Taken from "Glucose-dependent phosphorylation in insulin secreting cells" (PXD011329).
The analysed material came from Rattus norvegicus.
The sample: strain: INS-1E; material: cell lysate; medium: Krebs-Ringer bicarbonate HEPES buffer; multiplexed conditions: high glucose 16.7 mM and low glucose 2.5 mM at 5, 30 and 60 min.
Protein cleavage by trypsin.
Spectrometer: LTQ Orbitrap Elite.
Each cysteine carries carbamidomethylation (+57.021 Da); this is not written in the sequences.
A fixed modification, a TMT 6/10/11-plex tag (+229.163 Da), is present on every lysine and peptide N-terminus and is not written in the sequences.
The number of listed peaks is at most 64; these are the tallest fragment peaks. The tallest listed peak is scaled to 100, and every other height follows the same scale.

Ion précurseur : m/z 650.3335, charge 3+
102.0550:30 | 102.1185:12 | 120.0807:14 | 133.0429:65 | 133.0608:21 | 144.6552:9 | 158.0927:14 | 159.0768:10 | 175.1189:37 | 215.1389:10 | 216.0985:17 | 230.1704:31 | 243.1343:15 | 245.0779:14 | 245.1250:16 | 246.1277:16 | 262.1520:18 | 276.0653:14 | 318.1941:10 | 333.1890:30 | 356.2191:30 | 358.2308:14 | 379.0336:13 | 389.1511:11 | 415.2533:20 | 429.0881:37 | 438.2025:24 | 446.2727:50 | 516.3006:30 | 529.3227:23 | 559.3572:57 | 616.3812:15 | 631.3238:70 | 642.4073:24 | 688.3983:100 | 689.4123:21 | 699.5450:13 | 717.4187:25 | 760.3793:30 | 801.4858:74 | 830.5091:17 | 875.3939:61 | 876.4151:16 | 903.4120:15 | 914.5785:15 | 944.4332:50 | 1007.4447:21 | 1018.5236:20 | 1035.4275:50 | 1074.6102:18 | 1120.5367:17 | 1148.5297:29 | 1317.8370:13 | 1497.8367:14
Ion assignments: 175.1189 (y1 +R), 262.1520 (y2 +S), 333.1890 (y3 +A), 446.2727 (y4 +L), 559.3572 (y5 +I), 688.3983 (y6 +E), 801.4858 (y7 +I), 914.5785 (y8 +L), 1074.6102 (y9 +C), 358.2308 (b2 +GA), 415.2533 (b3 +G), 516.3006 (b4 +T), 631.3238 (b5 +D), 760.3793 (b6 +E), 875.3939 (b7 +N[+0.9840]), 1035.4275 (b8 +C), 1148.5297 (b9 +L), 158.0927 (y1-NH3), 245.1250 (y2-NH3), 159.0768 (int(GT)), 215.1389 (int(IE-CO)), 243.1343 (int(IE)), 245.0779 (int(DE)), 276.0653 (int(N[+0.9840]C)), 356.2191 (int(LIE)), 389.1511 (int(N[+0.9840]CL)), 102.0550 (Imm-E), 133.0429 (Imm-C(cam)), 230.1704 (cleaved tag)
Putative peptide: GAGTDEN[+0.9840]CLIEILASR 0.99
Elemental formula: C78[13C]4H138N21[15N]O30S
Calculated monoisotopic mass: 1947.9774 Da
Explained intensity: 67%
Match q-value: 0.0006
Precursor neutral mass: 1947.979 Da
Order not shown by the fragments: G1-A2